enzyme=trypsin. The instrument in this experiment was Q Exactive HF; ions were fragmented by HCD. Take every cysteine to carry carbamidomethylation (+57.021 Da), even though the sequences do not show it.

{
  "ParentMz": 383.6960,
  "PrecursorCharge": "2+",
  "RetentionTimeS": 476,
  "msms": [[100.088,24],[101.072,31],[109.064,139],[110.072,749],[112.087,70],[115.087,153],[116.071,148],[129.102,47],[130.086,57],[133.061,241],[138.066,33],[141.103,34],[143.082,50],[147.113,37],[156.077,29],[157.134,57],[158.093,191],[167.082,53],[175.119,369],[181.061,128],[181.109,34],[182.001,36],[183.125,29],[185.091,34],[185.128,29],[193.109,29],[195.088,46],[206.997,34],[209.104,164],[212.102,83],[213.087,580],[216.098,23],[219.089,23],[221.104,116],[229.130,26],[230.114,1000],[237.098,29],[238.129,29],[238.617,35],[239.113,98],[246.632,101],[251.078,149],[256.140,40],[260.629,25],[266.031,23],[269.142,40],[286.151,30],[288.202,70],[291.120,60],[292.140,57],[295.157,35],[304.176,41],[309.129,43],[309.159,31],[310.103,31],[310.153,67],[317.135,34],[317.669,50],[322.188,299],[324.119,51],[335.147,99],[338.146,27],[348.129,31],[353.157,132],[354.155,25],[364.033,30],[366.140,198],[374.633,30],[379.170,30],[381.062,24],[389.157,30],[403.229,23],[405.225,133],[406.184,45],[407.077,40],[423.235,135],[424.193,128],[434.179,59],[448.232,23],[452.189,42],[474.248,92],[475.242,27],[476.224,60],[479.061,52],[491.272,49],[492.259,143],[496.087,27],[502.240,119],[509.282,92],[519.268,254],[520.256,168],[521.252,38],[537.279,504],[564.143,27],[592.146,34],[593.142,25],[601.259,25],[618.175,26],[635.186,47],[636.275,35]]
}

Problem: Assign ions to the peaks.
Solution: {"y1": 133.061, "y2": 230.114, "b2": 185.128, "b3": 322.188, "b4": 423.235, "b5": 537.279, "b5^2": 269.142, "b6^2": 317.669, "y2-18": 212.102, "y2-17": 213.087, "y6-17": 636.275, "b3-18": 304.176, "b4-18": 405.225, "b5-18": 519.268, "b5-17": 520.256, "b5-17^2": 260.629, "b6-17^2": 309.159, "a2": 157.134, "a5": 509.282, "internal AH-28": 181.109, "internal AH": 209.104, "internal TN": 216.098, "internal HT-18": 221.104, "internal HT": 239.113, "internal AHT-18": 292.140, "internal AHT": 310.153, "internal HTN-18": 335.147, "internal HTN": 353.157, "internal AHTN": 424.193, "H immonium": 110.072}

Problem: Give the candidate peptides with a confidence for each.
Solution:
#1 IAHTNPN, 0.90

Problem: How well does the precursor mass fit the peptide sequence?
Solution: With a calculated m/z of 383.6958, the error comes to +0.6 ppm.

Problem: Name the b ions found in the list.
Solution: b2, b3, b4, b5 and b6.